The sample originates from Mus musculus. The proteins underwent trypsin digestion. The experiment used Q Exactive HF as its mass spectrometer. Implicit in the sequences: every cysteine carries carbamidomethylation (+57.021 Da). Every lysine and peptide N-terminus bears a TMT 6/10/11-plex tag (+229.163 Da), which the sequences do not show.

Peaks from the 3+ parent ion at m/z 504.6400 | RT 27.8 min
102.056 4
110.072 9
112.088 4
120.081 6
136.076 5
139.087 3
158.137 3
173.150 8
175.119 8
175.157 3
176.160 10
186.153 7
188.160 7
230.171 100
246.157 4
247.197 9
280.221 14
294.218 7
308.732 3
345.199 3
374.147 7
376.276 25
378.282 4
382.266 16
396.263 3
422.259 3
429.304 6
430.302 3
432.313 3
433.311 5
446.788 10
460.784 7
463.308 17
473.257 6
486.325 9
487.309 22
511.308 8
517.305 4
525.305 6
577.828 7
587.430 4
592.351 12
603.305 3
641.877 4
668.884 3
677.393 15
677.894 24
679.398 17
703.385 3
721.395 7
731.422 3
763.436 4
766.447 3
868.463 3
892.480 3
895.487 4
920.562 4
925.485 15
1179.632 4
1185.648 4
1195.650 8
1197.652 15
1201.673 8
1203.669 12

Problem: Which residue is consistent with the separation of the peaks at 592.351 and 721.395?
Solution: For a gap of 129.044, the match is glutamate (E), with residue mass 129.043.

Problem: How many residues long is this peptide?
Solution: It has 7 residues.

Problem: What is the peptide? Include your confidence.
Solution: KGFEESK
Posterior probability: 99%

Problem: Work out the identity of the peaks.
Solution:
m/z 376.276: y1
m/z 463.308: y2
m/z 592.351: y3
m/z 721.395: y4
m/z 868.463: y5
m/z 925.485: y6
m/z 587.430: b1
m/z 294.218: b1^2+
m/z 396.263: b3^2+
m/z 920.562: b4
m/z 460.784: b4^2+
m/z 525.305: b5^2+
m/z 703.385: y4-H2O
m/z 102.056: imm E
m/z 120.081: imm F
m/z 230.171: intact tag